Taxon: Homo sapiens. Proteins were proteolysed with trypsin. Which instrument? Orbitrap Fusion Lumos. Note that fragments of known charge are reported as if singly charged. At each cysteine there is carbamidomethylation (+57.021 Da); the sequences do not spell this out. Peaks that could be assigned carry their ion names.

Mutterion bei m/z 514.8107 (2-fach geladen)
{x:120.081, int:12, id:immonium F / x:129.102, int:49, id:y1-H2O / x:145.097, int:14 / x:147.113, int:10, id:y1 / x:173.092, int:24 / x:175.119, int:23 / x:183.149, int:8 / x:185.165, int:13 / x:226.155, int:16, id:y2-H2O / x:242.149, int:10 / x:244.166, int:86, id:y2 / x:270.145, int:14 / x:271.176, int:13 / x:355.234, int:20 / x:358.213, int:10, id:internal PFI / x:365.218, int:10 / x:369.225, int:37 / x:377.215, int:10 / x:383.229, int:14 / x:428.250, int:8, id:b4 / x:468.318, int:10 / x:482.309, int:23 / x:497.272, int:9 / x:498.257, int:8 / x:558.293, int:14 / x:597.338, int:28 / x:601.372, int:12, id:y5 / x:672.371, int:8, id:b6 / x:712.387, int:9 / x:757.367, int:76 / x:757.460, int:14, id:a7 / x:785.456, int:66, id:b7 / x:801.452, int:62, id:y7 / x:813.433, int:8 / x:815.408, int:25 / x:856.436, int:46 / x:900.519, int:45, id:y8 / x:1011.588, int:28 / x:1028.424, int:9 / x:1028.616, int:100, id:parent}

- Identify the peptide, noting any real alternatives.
  KVEAPFIPK, 0.99

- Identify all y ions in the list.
  y1, y2, y5, y7 and y8.

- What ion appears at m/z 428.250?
  The ion at m/z 428.250 is b4, corresponding to the first 4 residues (KVEA), charge 1+.

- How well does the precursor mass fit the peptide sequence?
  We calculate m/z 514.8106, so the error is +0.2 ppm.

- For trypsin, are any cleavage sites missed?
  Yes; the enzyme missed 1, after K1.